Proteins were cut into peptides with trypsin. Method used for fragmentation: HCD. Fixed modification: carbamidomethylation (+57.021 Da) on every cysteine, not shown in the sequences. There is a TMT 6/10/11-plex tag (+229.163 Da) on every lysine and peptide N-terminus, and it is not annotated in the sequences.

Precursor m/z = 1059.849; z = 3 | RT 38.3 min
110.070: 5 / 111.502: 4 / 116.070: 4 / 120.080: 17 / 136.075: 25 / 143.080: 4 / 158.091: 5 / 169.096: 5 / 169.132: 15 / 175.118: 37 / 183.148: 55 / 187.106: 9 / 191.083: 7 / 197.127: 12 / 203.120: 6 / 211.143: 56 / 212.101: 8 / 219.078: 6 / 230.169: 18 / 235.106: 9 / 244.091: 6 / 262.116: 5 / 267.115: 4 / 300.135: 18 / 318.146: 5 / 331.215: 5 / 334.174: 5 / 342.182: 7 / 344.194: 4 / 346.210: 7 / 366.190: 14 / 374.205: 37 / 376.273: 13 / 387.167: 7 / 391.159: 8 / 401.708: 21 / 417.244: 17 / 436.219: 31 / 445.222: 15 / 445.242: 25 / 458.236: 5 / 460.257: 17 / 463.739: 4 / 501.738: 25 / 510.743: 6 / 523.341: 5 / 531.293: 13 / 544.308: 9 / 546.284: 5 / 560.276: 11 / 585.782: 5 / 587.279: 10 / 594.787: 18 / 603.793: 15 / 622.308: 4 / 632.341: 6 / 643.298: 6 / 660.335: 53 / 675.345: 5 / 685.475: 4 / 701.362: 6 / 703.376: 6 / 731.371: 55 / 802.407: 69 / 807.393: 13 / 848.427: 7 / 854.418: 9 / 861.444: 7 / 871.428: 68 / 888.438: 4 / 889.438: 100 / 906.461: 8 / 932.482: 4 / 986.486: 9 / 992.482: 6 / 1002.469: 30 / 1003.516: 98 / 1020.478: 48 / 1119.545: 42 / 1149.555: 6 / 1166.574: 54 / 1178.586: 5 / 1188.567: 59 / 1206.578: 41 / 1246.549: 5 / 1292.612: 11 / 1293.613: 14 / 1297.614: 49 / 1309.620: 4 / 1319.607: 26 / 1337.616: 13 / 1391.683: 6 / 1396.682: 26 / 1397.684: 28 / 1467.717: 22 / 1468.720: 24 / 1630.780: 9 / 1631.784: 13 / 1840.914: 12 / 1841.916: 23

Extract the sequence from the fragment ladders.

Given a precursor m/z of 1059.849 and a charge of 3+, the neutral mass equals 3176.525 Da.

From a start of water plus a proton (19.018), the y ions read from the C-terminal end:
y1 175.118: +156.100 = R
y3 417.244: +242.126 = a gap that may be E + L/I (this step gives no order)
y4 546.284: +129.040 = E
y6 807.393: +261.109 = a gap that may be F + N (this step gives no order)
y7 906.461: +99.068 = V
y8 1003.516: +97.055 = P
y9 1166.574: +163.058 = Y
y10 1297.614: +131.040 = M
y11 1396.682: +99.068 = V
y12 1467.717: +71.035 = A
y13 1630.780: +163.063 = Y
y15 1840.914: +210.134 = a gap that may be L/I + P (this step gives no order)
Step from the final y ion to the whole peptide (MH+): 1336.62 = a gap (residues unknown)

Series: b; read from: N-terminus; start: a proton (1.007):
b1 331.215: +330.208 = T with the terminal +229.16
b2 460.257: +129.042 = E
b3 531.293: +71.036 = A
b4 660.335: +129.042 = E
b5 731.371: +71.036 = A
b6 802.407: +71.036 = A
b7 889.438: +87.031 = S
b8 1020.478: +131.040 = M
b9 1119.545: +99.067 = V
b10 1206.578: +87.033 = S
b11 1337.616: +131.038 = M

The steps fix TEAEAASMVSM{210.134}YAVMYPV{261.109}E{242.126}R, where a mass stands for residues that they leave open.

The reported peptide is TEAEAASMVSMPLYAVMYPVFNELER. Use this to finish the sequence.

210.134 = PL (calculated 210.137)
261.109 = FN (calculated 261.111)
242.126 = LE (calculated 242.127)
Peptide mass: 3176.544 Da (calculated).

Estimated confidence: high, 99%
What each peak is: imm. F (120.08), imm. Y (136.08), internal AA (143.08), y1-17 (158.09), internal VS-18 (169.10), internal PV-28 (169.13), y1 (175.12), internal PL-28 (183.15), internal VS (187.11), internal SM-28 (191.08), internal PV (197.13), internal PL (211.14), internal SM (219.08), intact tag (230.17), internal YA (235.11), internal NE (244.09), internal FN (262.12), internal SMV-18 (300.14), internal SMV (318.15), b1 (331.22), internal YAV (334.17), internal MPL (342.18), internal PVF (344.19), internal PLY (374.21), internal FNE (391.16), y3 (417.24), y7-17^2 (445.22), internal PLYA (445.24), internal PVFN (458.24), b2 (460.26), b3 (531.29), internal PLYAV (544.31), y4 (546.28), internal PVFNE (587.28), a4 (632.34), y5-17 (643.30), b4 (660.34), internal PLYAVM (675.35), a5 (703.38), b5 (731.37), b6 (802.41), y6 (807.39), a7 (861.44), b7-18 (871.43), b7 (889.44), y7 (906.46), y16^2 (986.49), a8 (992.48), b8-18 (1002.47), y8 (1003.52), b8 (1020.48), b9 (1119.55), y9-17 (1149.56), y9 (1166.57), a10 (1178.59), y20^2 (1188.57), b10 (1206.58), y10 (1297.61), a11 (1309.62), b11-18 (1319.61), b11 (1337.62), y11 (1396.68), y11+i (1397.68), y12 (1467.72), y12+i (1468.72), y13 (1630.78), y13+i (1631.78), y15 (1840.91), y15+i (1841.92)